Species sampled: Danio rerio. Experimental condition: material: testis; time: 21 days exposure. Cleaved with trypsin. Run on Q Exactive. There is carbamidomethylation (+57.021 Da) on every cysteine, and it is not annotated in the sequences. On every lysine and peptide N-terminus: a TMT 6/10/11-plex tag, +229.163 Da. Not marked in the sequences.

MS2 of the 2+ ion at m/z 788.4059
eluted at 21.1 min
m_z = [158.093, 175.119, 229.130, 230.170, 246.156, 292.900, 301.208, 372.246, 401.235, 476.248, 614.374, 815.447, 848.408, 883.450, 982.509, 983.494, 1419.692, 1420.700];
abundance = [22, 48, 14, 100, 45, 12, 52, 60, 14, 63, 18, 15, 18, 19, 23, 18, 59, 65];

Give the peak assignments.
y1+ 175.12, y2+ 246.16, y4+ 476.25, y8+ 848.41, b1+ 301.21, b2+ 372.25, b4+ 614.37, b6+ 815.45, y1-NH3+ 158.09, y2-NH3+ 229.13, tag ion 230.17

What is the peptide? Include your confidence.
AALENSLGDTEAR
Confidence: very high, 99%
Could also be: none found